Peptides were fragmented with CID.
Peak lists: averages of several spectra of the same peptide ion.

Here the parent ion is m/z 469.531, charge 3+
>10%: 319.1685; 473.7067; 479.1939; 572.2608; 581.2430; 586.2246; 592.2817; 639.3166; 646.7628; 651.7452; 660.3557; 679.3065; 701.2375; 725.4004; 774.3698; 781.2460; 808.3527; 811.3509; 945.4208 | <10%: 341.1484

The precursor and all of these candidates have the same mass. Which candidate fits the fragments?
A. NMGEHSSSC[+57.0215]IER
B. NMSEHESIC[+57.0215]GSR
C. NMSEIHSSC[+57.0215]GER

Answer: B
Matched fragment ions of the b and y series: 2 for A, 8 for B and 3 for C.

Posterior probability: 99%
Fragment annotation: 319.1685 = y3, 479.1939 = y4, 581.2430 = y10^2, 592.2817 = y5, 646.7628 = y11^2, 679.3065 = y6, 808.3527 = y7, 945.4208 = y8